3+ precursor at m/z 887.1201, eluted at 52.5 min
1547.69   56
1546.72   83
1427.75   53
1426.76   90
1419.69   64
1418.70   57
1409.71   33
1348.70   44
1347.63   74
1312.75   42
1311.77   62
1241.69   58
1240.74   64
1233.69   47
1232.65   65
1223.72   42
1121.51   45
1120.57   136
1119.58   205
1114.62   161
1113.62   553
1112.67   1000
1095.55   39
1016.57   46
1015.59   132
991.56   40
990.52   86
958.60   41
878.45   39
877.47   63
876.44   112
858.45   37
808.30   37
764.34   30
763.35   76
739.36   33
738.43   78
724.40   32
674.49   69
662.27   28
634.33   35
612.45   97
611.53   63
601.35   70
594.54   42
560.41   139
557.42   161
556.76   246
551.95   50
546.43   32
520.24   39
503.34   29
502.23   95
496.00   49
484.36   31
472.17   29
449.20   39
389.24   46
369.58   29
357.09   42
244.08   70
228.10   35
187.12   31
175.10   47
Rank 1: TPLHANELNEIDAQ[Deamidated]PGGYHVLTLR
Confidence: 0.50
Other possibilities: TPLHANELNEIDAQPGGYHVLTLR picked at isotope +1 (prob. 0.20); TPLHANELN[Deamidated]EIDAQPGGYHVLTLR (prob. 0.20)
From protein: Obscurin (OBSCN, Q5VST9) | Position in protein: 3043-3066
Fragment annotation (top candidate):
m/z 175.10: y1
m/z 389.24: y3
m/z 601.35: y5
m/z 738.43: y6
m/z 958.60: y8
m/z 1015.59: y9
m/z 1112.67: y10
m/z 556.76: y10^2+
m/z 449.20: b4
m/z 520.24: b5
m/z 634.33: b6
m/z 763.35: b7
m/z 876.44: b8
m/z 990.52: b9
m/z 1119.58: b10
m/z 560.41: b10^2+
m/z 1232.65: b11
m/z 1347.63: b12
m/z 674.49: b12^2+
m/z 1418.70: b13
m/z 484.36: y4-H2O
m/z 1095.55: y10-NH3
m/z 1223.72: y11-H2O
m/z 612.45: y11-H2O^2+
m/z 1409.71: y13-H2O
m/z 858.45: b8-H2O
m/z 502.23: y4 or b5-H2O
m/z 739.36: y6 isotope
m/z 764.34: b7 isotope
m/z 877.47: b8 isotope
m/z 991.56: b9 isotope
m/z 1016.57: y9 isotope
m/z 1113.62: y10 isotope
m/z 1120.57: b10 isotope
m/z 1233.69: b11 isotope
m/z 1348.70: b12 isotope

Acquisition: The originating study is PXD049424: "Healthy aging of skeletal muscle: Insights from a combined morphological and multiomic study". Sampled organism(s): Homo sapiens. Cleavage enzyme: trypsin. Precursors were fragmented using HCD; instrument: Orbitrap Fusion Lumos. Fragment m/z values are accurate only to about 0.5.